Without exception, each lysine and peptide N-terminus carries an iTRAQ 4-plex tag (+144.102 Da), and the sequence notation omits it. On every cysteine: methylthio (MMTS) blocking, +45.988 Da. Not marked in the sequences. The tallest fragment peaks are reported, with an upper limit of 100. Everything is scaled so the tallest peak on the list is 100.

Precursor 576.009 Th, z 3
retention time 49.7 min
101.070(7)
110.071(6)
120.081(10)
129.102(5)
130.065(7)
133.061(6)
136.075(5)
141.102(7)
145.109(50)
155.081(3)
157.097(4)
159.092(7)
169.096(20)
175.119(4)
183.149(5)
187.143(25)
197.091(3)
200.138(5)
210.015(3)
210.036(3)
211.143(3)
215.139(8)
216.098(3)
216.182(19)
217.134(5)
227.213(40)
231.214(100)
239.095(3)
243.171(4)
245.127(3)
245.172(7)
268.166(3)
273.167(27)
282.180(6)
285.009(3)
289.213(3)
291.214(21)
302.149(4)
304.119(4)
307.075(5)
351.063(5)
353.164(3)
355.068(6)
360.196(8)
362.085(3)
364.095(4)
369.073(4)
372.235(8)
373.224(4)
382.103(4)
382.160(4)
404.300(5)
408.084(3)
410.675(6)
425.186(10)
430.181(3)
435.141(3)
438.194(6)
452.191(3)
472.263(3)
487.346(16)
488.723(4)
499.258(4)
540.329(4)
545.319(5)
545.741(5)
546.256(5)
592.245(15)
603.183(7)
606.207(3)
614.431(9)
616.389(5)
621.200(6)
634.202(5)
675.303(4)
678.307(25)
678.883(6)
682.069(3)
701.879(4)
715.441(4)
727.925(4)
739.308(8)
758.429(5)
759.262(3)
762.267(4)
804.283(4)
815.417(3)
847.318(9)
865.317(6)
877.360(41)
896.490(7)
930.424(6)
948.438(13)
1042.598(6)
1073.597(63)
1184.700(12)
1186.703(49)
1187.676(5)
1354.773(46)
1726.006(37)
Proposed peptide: QVPALPGCRPLLK, high
Theoretical neutral mass: 1725.0037 Da
Explained intensity: 33%
Bond coverage: 7 of 12
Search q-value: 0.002
Measured neutral mass: 1725.005 Da
Cleavage: one end was not made by the enzyme
Residues whose order the peaks leave open: P3-A4, P6-R9, P10-L11
Annotated peaks:
- 291.214: y1+
- 404.300: y2+
- 614.431: y4+
- 1073.597: y8+
- 1186.703: y9+
- 1354.773: y11+
- 273.167: b1+
- 372.235: b2+
- 540.329: b4+
- 245.172: a1+
- 1726.006: parent+
- 268.166: internal-VPA
- 282.180: internal-PAL
- 101.070: immonium Q
- 145.109: whole tag

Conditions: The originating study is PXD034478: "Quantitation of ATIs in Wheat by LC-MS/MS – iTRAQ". Species listed for the study: Triticum aestivum and Triticum turgidum subsp. durum. The protein sample was treated with trypsin for digestion. These spectra were measured on Q Exactive HF.